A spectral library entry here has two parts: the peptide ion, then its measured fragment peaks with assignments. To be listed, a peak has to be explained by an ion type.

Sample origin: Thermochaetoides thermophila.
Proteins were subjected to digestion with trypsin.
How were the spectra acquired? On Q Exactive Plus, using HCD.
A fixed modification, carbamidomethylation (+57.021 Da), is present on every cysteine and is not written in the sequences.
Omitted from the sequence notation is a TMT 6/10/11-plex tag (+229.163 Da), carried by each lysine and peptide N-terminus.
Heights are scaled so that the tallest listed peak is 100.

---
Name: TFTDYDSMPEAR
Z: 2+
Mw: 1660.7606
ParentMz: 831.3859
mass_to_charge: [175.118,227.102,229.128,230.169,246.155,298.138,303.222,331.217,455.224,472.251,478.284,579.332,690.323,694.359,805.350,857.424,968.411,972.448,1041.473,1059.480,1083.442,1172.502,1184.485,1190.518,1331.555,1416.616]
abundance: [61,13,8,76,62,8,11,31,26,16,19,8,100,72,8,10,54,73,12,42,11,15,16,35,25,15]
annotation: ["y1","int(PE)","y2-17","cleaved tag","y2","int(PEA)","a1","b1","y4-17","y4","b2","b3","y6","b4","y7","b5","y8","b6","b7-18","b7","y9","b8-18","y10","b8","y11","b10"]
How sure: 0.99

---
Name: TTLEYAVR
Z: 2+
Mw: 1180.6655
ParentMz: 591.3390
mass_to_charge: [136.075,158.092,175.118,230.170,257.160,303.222,328.197,331.217,432.264,491.260,508.286,545.347,582.334,637.329,646.391,674.391,750.414,809.457,837.453,851.461,880.496,908.490,1007.557]
abundance: [27,14,81,56,18,7,6,15,13,5,39,20,26,8,6,100,13,11,69,35,8,96,34]
annotation: ["Imm-Y","y1-17","y1","cleaved tag","y2-17","a1","y3-17","b1","b2","y4-17","y4","b3","precursor-18^2+","y5","a4","b4","y6","a5","b5","y7","a6","b6","b7"]
How sure: 0.99

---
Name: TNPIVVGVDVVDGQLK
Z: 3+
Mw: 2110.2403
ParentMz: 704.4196
mass_to_charge: [157.097,187.107,215.102,230.170,256.165,272.123,371.191,376.275,445.260,489.359,617.417,627.401,655.397,657.412,674.439,720.420,726.470,754.465,772.441,789.466,853.534,888.534,910.555,987.603,1009.623,1102.628,1124.649,1223.718]
abundance: [6,7,10,23,6,14,30,81,27,49,12,7,54,6,55,6,7,100,7,78,32,41,35,7,8,11,33,8]
annotation: ["int(VG)","int(VD-28)","int(VD)","cleaved tag","int(VVG)","int(GVD)","int(VGVD)","y1","b2","y2","y3","a4","b4","y4-17","y4","y12-17^2+","a5","b5","y5-17","y5","b6","y6","b7","y7","b8","y8","b9","b10"]
How sure: 0.99

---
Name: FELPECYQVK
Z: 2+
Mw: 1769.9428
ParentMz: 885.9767
mass_to_charge: [120.080,136.075,227.102,230.169,349.242,376.275,377.237,387.132,475.343,478.285,506.280,576.799,586.376,591.368,603.402,619.364,678.253,716.418,766.464,777.325,817.466,845.459,876.973,877.470,926.496,977.499,1005.488,1055.536,1134.575,1135.569,1140.563,1152.589,1168.551,1265.673,1296.609,1394.714]
abundance: [2,5,2,60,10,46,22,6,23,17,96,3,2,19,14,73,6,4,13,5,4,14,8,15,20,5,11,7,2,4,4,100,10,22,16,15]
annotation: ["Imm-F","Imm-Y","int(PE)","cleaved tag","a1","y1","b1","int(PEC)","y2","a2","b2","y7^2+","y3-17","a3","y3","b3","int(PECYQ)","b4","y4","int(PECYQV)","a5","b5","precursor-18^2+","precursor-17^2+","y5","a6","b6","y6","y7-18","y7-17","a7","y7","b7","y8","b8","y9"]
How sure: 0.99

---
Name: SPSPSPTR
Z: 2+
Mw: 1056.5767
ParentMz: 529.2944
mass_to_charge: [158.091,175.118,230.170,289.206,317.201,356.192,373.219,501.284,520.288,540.275,557.304,657.376,667.357,685.369,741.388,855.469,883.471,884.472]
abundance: [13,81,84,16,65,58,13,38,55,13,15,12,13,78,100,11,20,20]
annotation: ["y1-17","y1","cleaved tag","a1","b1","y3-17","y3","b3","precursor-18^2+","y5-17","y5","a5","b5-18","b5","y7","a7","b7","b7 isotope"]
How sure: 0.85

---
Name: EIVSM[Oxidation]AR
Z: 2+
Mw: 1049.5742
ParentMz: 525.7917
mass_to_charge: [158.092,175.119,229.129,230.170,246.155,331.218,359.212,444.301,472.296,493.794,515.294,516.788,543.368,571.364,628.376,630.402,640.385,658.398,741.434]
abundance: [2,5,1,5,1,1,3,3,3,100,1,2,1,4,3,2,1,3,2]
annotation: ["y1-17","y1","y2-17","cleaved tag","y2","a1","b1","a2","b2","precursor-64^2+","y5-64","precursor-18^2+","a3","b3","y6-64","a4","b4-18","b4","b5-64"]
How sure: 0.99